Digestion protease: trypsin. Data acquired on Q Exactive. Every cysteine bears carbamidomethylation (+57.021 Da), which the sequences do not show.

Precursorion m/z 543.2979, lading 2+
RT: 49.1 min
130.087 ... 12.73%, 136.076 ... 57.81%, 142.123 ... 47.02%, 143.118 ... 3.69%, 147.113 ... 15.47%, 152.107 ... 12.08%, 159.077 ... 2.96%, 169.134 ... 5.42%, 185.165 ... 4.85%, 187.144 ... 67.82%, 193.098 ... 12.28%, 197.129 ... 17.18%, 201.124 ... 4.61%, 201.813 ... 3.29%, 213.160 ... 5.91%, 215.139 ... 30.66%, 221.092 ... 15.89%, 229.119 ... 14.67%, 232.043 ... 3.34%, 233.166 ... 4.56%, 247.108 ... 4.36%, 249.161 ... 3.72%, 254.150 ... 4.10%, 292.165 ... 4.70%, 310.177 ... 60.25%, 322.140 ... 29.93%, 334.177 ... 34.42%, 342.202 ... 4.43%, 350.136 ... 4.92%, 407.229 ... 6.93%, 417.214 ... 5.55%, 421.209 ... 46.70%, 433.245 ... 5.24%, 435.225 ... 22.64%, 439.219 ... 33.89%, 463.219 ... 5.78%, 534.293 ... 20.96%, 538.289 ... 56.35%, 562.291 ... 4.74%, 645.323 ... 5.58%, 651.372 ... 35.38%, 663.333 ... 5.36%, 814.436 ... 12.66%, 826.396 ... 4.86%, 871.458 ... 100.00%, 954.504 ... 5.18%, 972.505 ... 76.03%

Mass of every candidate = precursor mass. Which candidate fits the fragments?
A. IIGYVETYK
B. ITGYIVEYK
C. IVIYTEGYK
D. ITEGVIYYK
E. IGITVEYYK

The answer is ITGYIVEYK, option B. For the b and y ions, the match counts are 3 for A, 10 for B, 4 for C, 5 for D and 3 for E.

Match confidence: firm, 99%
What each peak is:
130.09 y1-NH3
136.08 immonium Y
147.11 y1
159.08 internal TG
185.17 internal IV-CO
187.14 a2
193.10 internal GY-CO
197.13 b2-H2O
201.12 internal VE-CO
213.16 internal IV
215.14 b2
221.09 internal GY
229.12 internal VE
254.15 b3-H2O
292.17 y2-H2O
310.18 y2
322.14 internal TGY
334.18 internal GYI
342.20 internal IVE
407.23 a4
417.21 b4-H2O
421.21 y3-H2O
433.25 internal GYIV
435.23 b4
439.22 y3
534.29 parent-H2O^2
538.29 y4
651.37 y5
814.44 y6
871.46 y7
972.51 y8